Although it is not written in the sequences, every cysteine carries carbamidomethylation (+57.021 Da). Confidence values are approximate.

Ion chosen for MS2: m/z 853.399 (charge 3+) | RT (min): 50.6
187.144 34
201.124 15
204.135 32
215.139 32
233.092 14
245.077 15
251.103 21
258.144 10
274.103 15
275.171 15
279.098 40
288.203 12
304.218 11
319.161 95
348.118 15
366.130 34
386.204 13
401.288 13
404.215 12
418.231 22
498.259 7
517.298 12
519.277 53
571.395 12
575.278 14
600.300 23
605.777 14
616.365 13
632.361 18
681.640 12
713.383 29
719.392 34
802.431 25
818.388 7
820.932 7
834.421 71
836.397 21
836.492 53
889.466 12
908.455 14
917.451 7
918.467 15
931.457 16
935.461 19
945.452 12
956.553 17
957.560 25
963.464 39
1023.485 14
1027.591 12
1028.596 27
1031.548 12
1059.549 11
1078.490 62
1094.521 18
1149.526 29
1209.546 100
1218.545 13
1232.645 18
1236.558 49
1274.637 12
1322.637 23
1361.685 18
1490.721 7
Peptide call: YDSMLGKLDADISADEN(+0.98)SITVN(+0.98)GK, high, 99%
Molecular formula: C107H172N26O44S
Theoretical neutral mass: 2557.1741 Da
Protein: Glyceraldehyde-3-phosphate dehydrogenase 2 (gap2, P80505)
Measured neutral mass: 2557.175 Da
Peak assignments:
ion	m/z
int IT-CO	187.144
int IS	201.124
y2	204.135
int IT	215.139
int DE	245.077
a2	251.103
int SAD	274.103
b2	279.098
y3	319.161
b3-H2O	348.118
b3	366.130
y4	418.231
y5	519.277
y6	632.361
y7	719.392
y8	834.421
b8	908.455
y9-H2O	945.452
y9	963.464
b9	1023.485
y10	1078.490
b10	1094.521
y11	1149.526
b11	1209.546
y12-H2O	1218.545
y12	1236.558
b12	1322.637

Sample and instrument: Species of origin: Synechocystis sp. PCC 6803 substr. GT-I. Recorded for this sample: strain: PCC 6803 substrain GT-I; material: cells; medium: BG-11; setting: turbidostat photobioreactor, artificial day-night light regime, 7% CO2. Digested with trypsin. MS instrument: Q Exactive HF | fragmentation: HCD.